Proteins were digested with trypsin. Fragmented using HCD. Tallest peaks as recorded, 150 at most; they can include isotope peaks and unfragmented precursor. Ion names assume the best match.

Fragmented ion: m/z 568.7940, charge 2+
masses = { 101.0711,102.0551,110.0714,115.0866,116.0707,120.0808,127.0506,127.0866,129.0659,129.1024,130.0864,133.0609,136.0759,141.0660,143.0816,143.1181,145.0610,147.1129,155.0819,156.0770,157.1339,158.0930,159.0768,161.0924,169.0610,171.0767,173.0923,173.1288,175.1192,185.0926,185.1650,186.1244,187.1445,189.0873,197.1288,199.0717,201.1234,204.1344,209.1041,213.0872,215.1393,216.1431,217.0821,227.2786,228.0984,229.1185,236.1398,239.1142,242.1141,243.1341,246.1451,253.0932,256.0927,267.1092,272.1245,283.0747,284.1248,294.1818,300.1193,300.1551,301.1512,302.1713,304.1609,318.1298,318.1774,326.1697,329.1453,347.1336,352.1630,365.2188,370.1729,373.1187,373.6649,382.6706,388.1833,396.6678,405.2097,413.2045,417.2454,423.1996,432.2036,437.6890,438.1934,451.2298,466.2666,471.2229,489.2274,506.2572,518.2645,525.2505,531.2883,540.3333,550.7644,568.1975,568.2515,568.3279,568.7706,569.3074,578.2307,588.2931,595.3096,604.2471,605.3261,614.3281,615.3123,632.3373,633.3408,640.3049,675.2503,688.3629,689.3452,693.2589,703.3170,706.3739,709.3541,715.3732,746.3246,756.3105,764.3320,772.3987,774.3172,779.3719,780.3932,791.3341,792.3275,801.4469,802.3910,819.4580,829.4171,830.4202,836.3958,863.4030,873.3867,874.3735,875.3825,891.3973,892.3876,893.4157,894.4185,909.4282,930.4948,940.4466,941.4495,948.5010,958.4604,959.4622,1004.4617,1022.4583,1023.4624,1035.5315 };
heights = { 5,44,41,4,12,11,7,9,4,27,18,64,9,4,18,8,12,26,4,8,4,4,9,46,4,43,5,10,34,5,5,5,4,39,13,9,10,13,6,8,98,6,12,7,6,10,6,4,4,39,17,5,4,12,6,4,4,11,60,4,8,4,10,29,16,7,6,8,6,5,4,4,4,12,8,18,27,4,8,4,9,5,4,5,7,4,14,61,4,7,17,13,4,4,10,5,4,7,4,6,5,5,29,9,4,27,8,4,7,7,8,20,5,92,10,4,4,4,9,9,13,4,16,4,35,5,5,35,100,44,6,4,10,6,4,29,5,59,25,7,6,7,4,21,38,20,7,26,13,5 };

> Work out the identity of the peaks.
102.0551 Imm-E, 129.1024 y1-H2O, 130.0864 y1-NH3, 147.1129 y1, 161.0924 a2, 171.0767 b2-H2O, 186.1244 y2-H2O, 189.0873 b2, 204.1344 y2, 300.1193 b3-H2O, 301.1512 y3-NH3, 302.1713 internal TVT, 318.1298 b3, 318.1774 y3, 388.1833 y4-NH3, 405.2097 y4, 413.2045 b4-H2O, 489.2274 y5-NH3, 506.2572 y5, 518.2645 y10++, 605.3261 y6, 688.3629 y7-H2O, 689.3452 y7-NH3, 706.3739 y7, 801.4469 y8-H2O, 819.4580 y8, 930.4948 y9-H2O, 948.5010 y9, 1035.5315 y10

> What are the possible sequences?
TSEITVTSNGK, firm, 99%

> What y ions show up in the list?
y1, y2, y3, y4, y5, y6, y7, y8, y9 and y10.

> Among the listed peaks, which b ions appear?
b2 and b3.

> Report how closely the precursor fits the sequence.
The error is +1.2 ppm, given a calculated m/z of 568.7933.